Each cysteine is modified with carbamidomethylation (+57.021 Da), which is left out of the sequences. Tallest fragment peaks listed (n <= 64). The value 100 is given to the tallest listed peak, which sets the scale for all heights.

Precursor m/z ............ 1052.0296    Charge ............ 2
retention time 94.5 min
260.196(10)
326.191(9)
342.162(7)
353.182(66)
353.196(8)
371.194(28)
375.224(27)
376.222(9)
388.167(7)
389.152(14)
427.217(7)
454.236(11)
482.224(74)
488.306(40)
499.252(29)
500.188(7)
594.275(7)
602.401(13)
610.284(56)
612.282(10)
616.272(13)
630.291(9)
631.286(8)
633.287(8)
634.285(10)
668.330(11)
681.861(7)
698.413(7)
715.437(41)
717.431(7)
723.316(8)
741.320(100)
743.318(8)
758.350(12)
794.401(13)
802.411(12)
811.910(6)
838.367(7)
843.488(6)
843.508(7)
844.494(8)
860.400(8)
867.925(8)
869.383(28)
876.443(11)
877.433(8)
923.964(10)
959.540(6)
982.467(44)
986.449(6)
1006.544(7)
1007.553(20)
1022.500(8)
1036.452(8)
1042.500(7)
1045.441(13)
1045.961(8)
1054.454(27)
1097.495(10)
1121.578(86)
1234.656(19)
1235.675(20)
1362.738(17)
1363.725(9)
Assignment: [Gln->pyro-Glu]-QQIEQMQIDYQNLLDIK - near certain, 99%
PTMs: cyclisation to pyroglutamate on the N-terminus
Formula: C92H147N23O31S
Calculated monoisotopic mass: 2102.0354 Da
Error: +4.4 ppm
Intensity explained: 65%
Cleavages seen: 12 of 16
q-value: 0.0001
Stretches of unproven order: Q1-I3, N12-L13, I16-K17
Fragment assignments: 260.196 -> y2, 353.182 -> b3, 371.194 -> internal QIE, 375.224 -> y3, 388.167 -> internal QMQ, 482.224 -> b4, 488.306 -> y4, 499.252 -> internal QIEQ, 610.284 -> b5, 681.861 -> y11++, 698.413 -> y6-NH3, 715.437 -> y6, 723.316 -> b6-H2O, 741.320 -> b6, 802.411 -> y13-H2O++, 843.488 -> y7, 869.383 -> b7, 923.964 -> y15-NH3++, 982.467 -> b8, 1006.544 -> y8, 1097.495 -> b9, 1121.578 -> y9, 1234.656 -> y10, 1362.738 -> y11

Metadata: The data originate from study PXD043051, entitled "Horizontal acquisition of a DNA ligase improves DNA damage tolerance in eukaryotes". Source organism: Adineta vaga. The sample: material: whole animal soluble protein extract. Enzymatic digestion was performed using trypsin. For these measurements the instrument was timsTOF Pro.